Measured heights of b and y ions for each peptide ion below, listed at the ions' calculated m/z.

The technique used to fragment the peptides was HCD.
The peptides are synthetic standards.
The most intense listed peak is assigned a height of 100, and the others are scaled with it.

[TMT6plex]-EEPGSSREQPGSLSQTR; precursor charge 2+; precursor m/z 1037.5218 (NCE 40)
1229.596:12 (b9)
1102.549:23 (y10)
973.506:31 (y9)
858.419:19 (y16++)
845.448:46 (y8)
793.898:100 (y15++)
604.341:7 (y5)
491.257:6 (y4)
488.255:80 (b2)
359.213:61 (b1)
276.167:9 (y2)
175.119:48 (y1)

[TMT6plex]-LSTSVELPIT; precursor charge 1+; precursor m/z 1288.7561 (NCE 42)
959.561:4 (b7)
846.477:50 (b6)
717.434:40 (b5)
618.366:100 (b4)
531.334:39 (b3)
430.286:33 (b2)
343.254:39 (b1)
330.202:2 (y3)
233.150:1 (y2)

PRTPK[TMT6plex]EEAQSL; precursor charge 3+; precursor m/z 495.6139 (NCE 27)
677.370:32 (b10++)
633.854:100 (b9++)
616.340:1 (y9++)
569.825:44 (b8++)
534.306:25 (b7++)
469.785:9 (b6++)
418.230:1 (y4)
405.263:4 (b5++)
355.209:1 (b3)
347.193:3 (y3)
254.161:2 (b2)
219.134:34 (y2)
132.102:15 (y1)

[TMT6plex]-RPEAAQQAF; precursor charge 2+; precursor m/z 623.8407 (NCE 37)
1010.558:16 (b7)
882.500:55 (b6)
754.441:24 (b5)
683.404:10 (b4)
612.367:17 (b3)
541.301:31 (b8++)
505.783:100 (b7++)
441.753:67 (b6++)
386.271:11 (b1)
377.724:18 (b5++)
237.123:19 (y2)
166.086:54 (y1)

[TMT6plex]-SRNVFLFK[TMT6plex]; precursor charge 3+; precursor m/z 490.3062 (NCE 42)
946.567:5 (b6)
882.565:5 (y5)
833.483:17 (b5)
783.497:19 (y4)
686.415:7 (b4)
636.428:47 (y3)
587.346:7 (b3)
547.321:7 (b7++)
523.344:100 (y2)
473.787:17 (b6++)
473.303:8 (b2)
417.245:31 (b5++)
376.276:70 (y1)
343.711:14 (b4++)
317.202:8 (b1)
294.177:33 (b3++)
237.155:27 (b2++)

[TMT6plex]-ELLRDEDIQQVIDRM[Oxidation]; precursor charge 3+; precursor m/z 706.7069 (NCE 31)
1018.535:6 (y8)
898.983:24 (b13++)
784.928:18 (b11++)
735.393:24 (b10++)
671.364:24 (b9++)
607.335:6 (b8++)
550.793:100 (b7++)
550.265:12 (y4)
493.279:12 (b6++)
428.758:18 (b5++)
322.154:24 (y2)
166.053:12 (y1)

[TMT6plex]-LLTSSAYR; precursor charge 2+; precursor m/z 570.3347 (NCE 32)
965.551:40 (b7)
802.487:66 (b6)
797.415:53 (y7)
731.450:33 (b5)
684.331:31 (y6)
644.418:13 (b4)
583.283:9 (y5)
557.386:13 (b3)
496.251:4 (y4)
456.338:23 (b2)
409.219:2 (y3)
343.254:48 (b1)
338.182:4 (y2)
175.119:100 (y1)

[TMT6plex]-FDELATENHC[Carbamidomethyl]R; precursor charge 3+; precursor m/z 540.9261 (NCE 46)
887.379:3 (y7)
816.342:7 (y6)
805.429:5 (b5)
734.392:23 (b4)
715.294:7 (y5)
621.308:91 (b3)
586.251:16 (y4)
492.266:100 (b2)
472.209:13 (y3)
377.239:12 (b1)
335.150:22 (y2)
236.608:7 (y3++)
175.119:33 (y1)